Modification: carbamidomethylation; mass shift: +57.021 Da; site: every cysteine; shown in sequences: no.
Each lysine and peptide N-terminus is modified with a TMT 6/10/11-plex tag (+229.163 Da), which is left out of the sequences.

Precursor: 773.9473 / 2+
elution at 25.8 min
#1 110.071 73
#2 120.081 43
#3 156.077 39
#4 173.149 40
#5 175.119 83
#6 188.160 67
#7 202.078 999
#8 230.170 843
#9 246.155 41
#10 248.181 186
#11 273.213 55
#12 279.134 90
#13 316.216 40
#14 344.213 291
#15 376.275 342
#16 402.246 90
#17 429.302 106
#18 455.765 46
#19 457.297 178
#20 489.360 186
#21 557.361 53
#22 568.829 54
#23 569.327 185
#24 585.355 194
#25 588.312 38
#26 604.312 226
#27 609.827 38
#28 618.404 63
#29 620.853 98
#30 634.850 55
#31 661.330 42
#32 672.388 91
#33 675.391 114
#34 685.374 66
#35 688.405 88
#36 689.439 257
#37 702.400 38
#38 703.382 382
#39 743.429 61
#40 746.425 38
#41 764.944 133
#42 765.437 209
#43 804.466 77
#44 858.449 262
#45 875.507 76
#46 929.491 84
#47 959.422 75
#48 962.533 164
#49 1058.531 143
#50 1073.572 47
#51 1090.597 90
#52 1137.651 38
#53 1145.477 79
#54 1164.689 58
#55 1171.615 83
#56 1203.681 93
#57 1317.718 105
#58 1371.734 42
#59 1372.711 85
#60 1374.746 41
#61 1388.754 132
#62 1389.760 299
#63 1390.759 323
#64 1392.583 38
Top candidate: NLQSADAELK
How sure: 99%
Mods: only the fixed ones
Molecular formula: C61[13C]8H117N15[15N]2O22
Share of listed intensity explained: 47%
Bonds covered: 9 of 9
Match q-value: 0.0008
Protein match: Efflux RND transporter periplasmic adaptor subunit (EU348_12645, A0A411DNW3)
Neutral mass: 1545.880 Da
Stretches of unproven order: none
Matched peaks:
#1 110.071 73 <unknown>
#2 120.081 43 <unknown>
#3 156.077 39 <unknown>
#4 173.149 40 <unknown>
#5 175.119 83 <unknown>
#6 188.160 67 <unknown>
#7 202.078 999 <unknown>
#8 230.170 843 <whole tag>
#9 246.155 41 <unknown>
#10 248.181 186 <unknown>
#11 273.213 55 <unknown>
#12 279.134 90 <unknown>
#13 316.216 40 <a1>
#14 344.213 291 <b1>
#15 376.275 342 <y1>
#16 402.246 90 <unknown>
#17 429.302 106 <a2>
#18 455.765 46 <unknown>
#19 457.297 178 <b2>
#20 489.360 186 <y2>
#21 557.361 53 <a3>
#22 568.829 54 <unknown>
#23 569.327 185 <unknown>
#24 585.355 194 <b3>
#25 588.312 38 <unknown>
#26 604.312 226 <unknown>
#27 609.827 38 <unknown>
#28 618.404 63 <y3>
#29 620.853 98 <unknown>
#30 634.850 55 <unknown>
#31 661.330 42 <unknown>
#32 672.388 91 <b4>
#33 675.391 114 <unknown>
#34 685.374 66 <unknown>
#35 688.405 88 <unknown>
#36 689.439 257 <y4>
#37 702.400 38 <unknown>
#38 703.382 382 <unknown>
#39 743.429 61 <b5>
#40 746.425 38 <unknown>
#41 764.944 133 <parent-H2O^2>
#42 765.437 209 <parent-NH3^2>
#43 804.466 77 <y5>
#44 858.449 262 <b6>
#45 875.507 76 <y6>
#46 929.491 84 <b7>
#47 959.422 75 <unknown>
#48 962.533 164 <y7>
#49 1058.531 143 <b8>
#50 1073.572 47 <y8-NH3>
#51 1090.597 90 <y8>
#52 1137.651 38 <unknown>
#53 1145.477 79 <unknown>
#54 1164.689 58 <unknown>
#55 1171.615 83 <b9>
#56 1203.681 93 <y9>
#57 1317.718 105 <unknown>
#58 1371.734 42 <unknown>
#59 1372.711 85 <unknown>
#60 1374.746 41 <unknown>
#61 1388.754 132 <unknown>
#62 1389.760 299 <unknown>
#63 1390.759 323 <unknown>
#64 1392.583 38 <unknown>

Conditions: Species sampled: Chryseobacterium sp. P567. Recorded for this sample: strain: WX1; material: cells; time: 24 h; medium: doxycycline degradation medium. Digestion enzyme: trypsin. Acquisition details: instrument Orbitrap Exploris 480, fragmentation HCD.